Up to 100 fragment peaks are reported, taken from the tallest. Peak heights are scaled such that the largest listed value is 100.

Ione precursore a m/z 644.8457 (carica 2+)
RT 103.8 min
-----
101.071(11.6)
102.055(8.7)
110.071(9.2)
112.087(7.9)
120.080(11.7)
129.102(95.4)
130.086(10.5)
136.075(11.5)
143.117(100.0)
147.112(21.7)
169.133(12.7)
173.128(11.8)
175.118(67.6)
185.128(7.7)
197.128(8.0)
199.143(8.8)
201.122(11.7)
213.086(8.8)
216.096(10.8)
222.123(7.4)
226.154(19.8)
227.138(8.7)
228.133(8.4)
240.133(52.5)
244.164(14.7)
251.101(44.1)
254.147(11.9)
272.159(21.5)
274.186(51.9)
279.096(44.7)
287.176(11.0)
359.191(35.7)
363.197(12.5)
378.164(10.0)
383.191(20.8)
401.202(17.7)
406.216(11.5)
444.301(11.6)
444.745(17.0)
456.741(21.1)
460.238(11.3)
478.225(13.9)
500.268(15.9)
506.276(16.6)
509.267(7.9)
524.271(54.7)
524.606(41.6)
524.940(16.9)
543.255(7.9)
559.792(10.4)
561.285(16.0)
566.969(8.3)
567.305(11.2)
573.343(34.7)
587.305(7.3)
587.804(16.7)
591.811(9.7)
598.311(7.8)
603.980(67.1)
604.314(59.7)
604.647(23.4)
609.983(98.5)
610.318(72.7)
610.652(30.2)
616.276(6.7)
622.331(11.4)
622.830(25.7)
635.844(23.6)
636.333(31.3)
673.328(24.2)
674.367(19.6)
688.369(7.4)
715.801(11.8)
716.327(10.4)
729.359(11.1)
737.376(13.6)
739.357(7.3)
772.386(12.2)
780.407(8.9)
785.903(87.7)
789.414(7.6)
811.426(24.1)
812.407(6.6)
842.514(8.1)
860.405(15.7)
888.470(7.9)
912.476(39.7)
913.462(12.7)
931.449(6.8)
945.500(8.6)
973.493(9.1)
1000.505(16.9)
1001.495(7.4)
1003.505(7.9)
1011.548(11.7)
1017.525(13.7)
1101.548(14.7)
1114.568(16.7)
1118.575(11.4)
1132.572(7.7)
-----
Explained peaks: 175.118 y_1 +R, 444.301 y_3 +LR, 573.343 y_4 +E, 688.369 y_5 +D, 789.414 y_6 +T, 444.745 y_7++ +V, 1017.525 y_8 +E, 509.267 y_8++, 1118.575 y_9 +T, 559.792 y_9++, 272.159 b_2 +(+57.02)-IT, 401.202 b_3 +E, 500.268 b_4 +V, 1114.568 b_9, 772.386 y_6-NH3, 1000.505 y_8-NH3, 1101.548 y_9-NH3, 254.147 b_2-H2O, 383.191 b_3-H2O, 143.117 a_1, 244.164 a_2, 636.333 precursor-NH3++, 102.055 E immonium, 112.087 R-NH3 immonium
Proposed peptide: (+57.02)-ITEVTDELRR
Assignment confidence: probable
Modifications: carbamidomethylation on the N-terminus
Molecular formula: C53H93N17O20
Calculated monoisotopic mass: 1287.6783 Da
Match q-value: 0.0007
Order not shown by the fragments: L8-R9

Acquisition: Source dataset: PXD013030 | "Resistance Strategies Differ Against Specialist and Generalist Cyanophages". Conditions of this sample: organism: Synechococcus; treatment: cyanophage infection. Enzyme used for proteolysis: trypsin. The peptide ions were fragmented by HCD; the mass spectrometer was Q Exactive.